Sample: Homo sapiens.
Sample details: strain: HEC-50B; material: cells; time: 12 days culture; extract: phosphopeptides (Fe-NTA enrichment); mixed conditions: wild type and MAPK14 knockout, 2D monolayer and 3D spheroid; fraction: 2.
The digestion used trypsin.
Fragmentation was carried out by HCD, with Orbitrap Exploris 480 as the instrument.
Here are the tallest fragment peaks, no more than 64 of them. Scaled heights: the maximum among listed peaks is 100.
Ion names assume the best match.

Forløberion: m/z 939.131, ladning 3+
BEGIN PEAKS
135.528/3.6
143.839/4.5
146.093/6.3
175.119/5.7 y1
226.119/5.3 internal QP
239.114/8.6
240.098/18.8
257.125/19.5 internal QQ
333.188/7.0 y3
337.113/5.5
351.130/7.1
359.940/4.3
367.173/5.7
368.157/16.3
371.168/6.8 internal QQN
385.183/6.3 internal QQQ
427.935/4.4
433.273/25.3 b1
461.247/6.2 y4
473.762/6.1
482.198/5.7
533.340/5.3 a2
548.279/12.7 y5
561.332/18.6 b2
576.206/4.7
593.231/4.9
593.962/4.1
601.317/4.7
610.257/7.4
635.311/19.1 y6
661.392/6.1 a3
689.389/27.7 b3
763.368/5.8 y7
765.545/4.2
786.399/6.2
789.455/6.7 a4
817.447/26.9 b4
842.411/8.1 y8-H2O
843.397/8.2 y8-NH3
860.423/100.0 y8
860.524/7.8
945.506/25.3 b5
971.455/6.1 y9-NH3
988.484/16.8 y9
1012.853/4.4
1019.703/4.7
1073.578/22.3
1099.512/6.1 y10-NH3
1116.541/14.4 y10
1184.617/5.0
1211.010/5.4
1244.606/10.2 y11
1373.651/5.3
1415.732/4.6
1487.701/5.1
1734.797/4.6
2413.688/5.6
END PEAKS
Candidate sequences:
- (tmtpro)-QQQQQQQQNQQQQPQSSQGTR [99%]
Elemental formula: C105[13C]7H184N40[15N]2O43
Matched intensity: 66%
Backbone bonds with an ion: 15 of 20
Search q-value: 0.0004
Protein match: MYND-type zinc finger-containing chromatin reader ZMYND8 (ZMYND8, Q9ULU4)
Residues: 840-860
Protein's organism: Homo sapiens
Measured neutral mass: 2814.371 Da
Order not fixed by the main ion series: Q6-Q10, G19-T20